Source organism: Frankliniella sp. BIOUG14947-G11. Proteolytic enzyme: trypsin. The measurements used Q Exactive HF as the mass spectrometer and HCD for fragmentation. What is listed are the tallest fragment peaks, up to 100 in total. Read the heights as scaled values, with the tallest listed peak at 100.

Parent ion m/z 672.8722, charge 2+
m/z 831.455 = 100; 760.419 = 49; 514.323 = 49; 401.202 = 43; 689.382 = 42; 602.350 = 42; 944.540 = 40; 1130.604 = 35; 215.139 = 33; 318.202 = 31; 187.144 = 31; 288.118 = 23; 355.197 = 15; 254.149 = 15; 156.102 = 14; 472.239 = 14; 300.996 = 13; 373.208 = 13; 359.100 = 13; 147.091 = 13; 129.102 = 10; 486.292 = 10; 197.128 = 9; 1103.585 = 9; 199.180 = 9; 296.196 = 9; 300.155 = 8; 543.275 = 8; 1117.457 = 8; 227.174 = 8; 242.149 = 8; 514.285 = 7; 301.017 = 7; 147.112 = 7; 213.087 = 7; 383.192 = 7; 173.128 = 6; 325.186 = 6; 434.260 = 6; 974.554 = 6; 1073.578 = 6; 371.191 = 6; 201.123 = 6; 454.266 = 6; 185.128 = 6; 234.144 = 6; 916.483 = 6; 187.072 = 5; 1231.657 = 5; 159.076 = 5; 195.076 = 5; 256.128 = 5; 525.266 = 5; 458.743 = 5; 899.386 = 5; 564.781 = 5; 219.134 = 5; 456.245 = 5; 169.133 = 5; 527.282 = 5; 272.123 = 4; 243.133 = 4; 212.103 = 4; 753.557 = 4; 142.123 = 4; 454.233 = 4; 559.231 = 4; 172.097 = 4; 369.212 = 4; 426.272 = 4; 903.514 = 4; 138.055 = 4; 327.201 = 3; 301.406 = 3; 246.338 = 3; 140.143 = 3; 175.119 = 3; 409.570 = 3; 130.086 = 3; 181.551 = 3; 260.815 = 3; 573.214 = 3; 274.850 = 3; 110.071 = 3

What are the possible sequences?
{"ITGEIAASPAK[Lactyl]SK": 0.90}

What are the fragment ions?
y1-H2O 129.10
y1-NH3 130.09
y1 147.11
int. TG 159.08
int. IA 185.13
int. GE 187.07
a2 187.14
b2-H2O 197.13
b2 215.14
y2 234.14
int. EI 243.13
b3-H2O 254.15
int. ASP 256.13
int. TGE 288.12
int. GEI 300.16
int. PAK[Lactyl] 369.21
int. GEIA 371.19
a4 373.21
b4-H2O 383.19
b4 401.20
y3 434.26
int. SPAK[Lactyl] 456.25
a5 486.29
b5 514.29
y5 602.35
y6 689.38
y7 760.42
y8 831.46
y9 944.54
y10 1073.58
y11 1130.60
y12 1231.66

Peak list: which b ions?
b2, b4 and b5.

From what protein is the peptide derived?
Succinate-semialdehyde dehydrogenase, mitochondrial (LOC113208292, A0A6J1SJ92, Frankliniella occidentalis), residues 144 to 156.

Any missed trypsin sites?
No site was missed.

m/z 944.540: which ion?
m/z 944.540 represents y9, namely the last 9 residues (IAASPAKSK), charge 1+.